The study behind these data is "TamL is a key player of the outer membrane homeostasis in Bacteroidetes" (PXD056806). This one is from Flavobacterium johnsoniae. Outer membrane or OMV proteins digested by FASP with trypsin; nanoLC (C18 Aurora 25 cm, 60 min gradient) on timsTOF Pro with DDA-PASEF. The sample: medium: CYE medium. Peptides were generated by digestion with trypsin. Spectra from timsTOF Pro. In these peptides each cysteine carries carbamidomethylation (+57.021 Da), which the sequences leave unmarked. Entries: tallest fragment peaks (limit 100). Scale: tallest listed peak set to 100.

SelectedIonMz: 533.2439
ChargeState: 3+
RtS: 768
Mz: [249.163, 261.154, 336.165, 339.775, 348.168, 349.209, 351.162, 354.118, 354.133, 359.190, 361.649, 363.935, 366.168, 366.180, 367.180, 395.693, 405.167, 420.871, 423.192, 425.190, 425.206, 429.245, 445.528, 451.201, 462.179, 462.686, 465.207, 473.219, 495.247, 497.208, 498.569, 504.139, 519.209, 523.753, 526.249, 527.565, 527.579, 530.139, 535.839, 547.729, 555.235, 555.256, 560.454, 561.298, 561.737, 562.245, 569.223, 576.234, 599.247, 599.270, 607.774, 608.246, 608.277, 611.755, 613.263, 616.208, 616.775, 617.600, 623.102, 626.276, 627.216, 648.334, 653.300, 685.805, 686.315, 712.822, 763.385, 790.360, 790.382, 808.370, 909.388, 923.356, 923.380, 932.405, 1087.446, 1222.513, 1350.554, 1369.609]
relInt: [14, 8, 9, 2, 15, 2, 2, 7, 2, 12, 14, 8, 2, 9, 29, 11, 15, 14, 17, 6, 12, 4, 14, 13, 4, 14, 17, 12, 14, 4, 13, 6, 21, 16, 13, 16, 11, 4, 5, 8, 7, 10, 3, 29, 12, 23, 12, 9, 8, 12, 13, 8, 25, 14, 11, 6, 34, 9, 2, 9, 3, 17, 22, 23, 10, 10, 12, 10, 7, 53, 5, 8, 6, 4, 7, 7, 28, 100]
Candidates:
1. DIHGMVHCSGGAQTK 99%
PTMs: only the fixed ones
Molecular formula: C64H104N22O22S2
Calculated mass: 1596.7137 Da
Mass error: -2.4 ppm
Matched intensity: 48%
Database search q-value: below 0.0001
Measured neutral mass: 1596.710 Da
Explained peaks: 561.298: y6, 648.334: y7 +S, 808.370: y8 +C, 473.219: y9 2+ +H, 616.775: y12 2+ +GMV, 1369.609: y13 +H, 366.180: b3 +DIH, 423.192: b4 +G, 653.300: b6 +MV, 790.360: b7 +H, 395.693: b7 2+, 519.209: b9 2+ +CS, 547.729: b10 2+ +G, 576.234: b11 2+ +G, 1222.513: b12 +A, 611.755: b12 2+, 1350.554: b13 +Q, 359.190: y3-NH3, 429.245: y4-H2O, 607.774: y12-H2O 2+, 608.277: y12-NH3 2+, 348.168: b3-H2O, 527.565: precursor-NH3 3+